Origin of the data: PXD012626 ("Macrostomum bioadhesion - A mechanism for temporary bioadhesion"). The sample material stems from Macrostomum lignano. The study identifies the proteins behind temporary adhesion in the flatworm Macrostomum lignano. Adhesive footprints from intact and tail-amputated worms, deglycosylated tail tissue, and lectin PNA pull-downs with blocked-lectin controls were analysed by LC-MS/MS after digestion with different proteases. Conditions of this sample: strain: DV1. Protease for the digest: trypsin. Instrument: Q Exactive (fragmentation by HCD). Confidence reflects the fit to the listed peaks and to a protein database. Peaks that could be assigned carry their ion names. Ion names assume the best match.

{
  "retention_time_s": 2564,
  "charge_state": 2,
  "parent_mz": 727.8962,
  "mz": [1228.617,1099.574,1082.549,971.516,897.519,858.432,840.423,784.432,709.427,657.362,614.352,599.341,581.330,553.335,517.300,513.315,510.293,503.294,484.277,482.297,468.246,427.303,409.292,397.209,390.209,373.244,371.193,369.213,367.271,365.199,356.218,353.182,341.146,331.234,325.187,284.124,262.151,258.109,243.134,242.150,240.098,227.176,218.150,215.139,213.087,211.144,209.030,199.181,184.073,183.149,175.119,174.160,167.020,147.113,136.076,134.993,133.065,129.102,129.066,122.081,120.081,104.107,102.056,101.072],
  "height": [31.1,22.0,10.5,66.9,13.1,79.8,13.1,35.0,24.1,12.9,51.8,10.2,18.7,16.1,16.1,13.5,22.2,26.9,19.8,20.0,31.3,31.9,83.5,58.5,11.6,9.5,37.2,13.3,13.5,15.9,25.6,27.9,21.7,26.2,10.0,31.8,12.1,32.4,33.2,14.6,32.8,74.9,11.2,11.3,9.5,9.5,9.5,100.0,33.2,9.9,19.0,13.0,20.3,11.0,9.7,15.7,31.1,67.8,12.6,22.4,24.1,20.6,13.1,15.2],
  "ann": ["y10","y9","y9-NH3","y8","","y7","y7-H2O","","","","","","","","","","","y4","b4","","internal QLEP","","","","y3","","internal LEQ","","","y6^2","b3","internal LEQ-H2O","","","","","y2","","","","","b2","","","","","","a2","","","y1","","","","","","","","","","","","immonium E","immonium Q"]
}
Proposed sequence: LLEQLEPELQSR
ID confidence: near certain, 99%
Mods: none; Calculated mass: 1453.7777 Da; Mass error: +0.1 ppm; Matched intensity: 39%